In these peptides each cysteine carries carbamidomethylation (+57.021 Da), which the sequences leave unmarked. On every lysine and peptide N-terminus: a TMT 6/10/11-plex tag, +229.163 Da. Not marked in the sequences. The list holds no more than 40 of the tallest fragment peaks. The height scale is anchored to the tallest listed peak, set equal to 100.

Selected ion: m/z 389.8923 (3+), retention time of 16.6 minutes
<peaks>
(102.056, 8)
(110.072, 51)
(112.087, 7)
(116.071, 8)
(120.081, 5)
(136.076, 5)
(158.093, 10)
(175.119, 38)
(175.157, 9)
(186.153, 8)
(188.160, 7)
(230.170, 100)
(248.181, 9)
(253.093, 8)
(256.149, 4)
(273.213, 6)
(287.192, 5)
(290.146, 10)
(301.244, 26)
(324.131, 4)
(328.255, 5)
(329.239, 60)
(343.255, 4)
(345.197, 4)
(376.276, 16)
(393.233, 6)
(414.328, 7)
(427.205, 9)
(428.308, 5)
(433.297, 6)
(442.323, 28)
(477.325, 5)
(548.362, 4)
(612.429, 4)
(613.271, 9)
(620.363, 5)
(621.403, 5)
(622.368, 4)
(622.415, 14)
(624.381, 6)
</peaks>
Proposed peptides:
1. VILGEHDR (0.99)
Modifications: only the fixed ones; Formula: C48[13C]4H87N14[15N]O15; Calculated monoisotopic mass: 1166.6611 Da; Precursor mass error: -5.1 ppm; Share of listed intensity explained: 71%; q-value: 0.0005
Annotated peaks:
175.119,y1
290.146,y2
427.205,y3
613.271,y5
329.239,b1
442.323,b2
612.429,b4
158.093,y1-NH3
301.244,a1
414.328,a2
253.093,int HD
324.131,int GEH
102.056,imm. E
110.072,imm. H
112.087,imm. R-NH3
230.170,tag ion

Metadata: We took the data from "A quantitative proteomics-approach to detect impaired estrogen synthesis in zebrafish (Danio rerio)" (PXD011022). This sample is of Danio rerio origin. Protein digestion was performed with trypsin. Spectra from Q Exactive.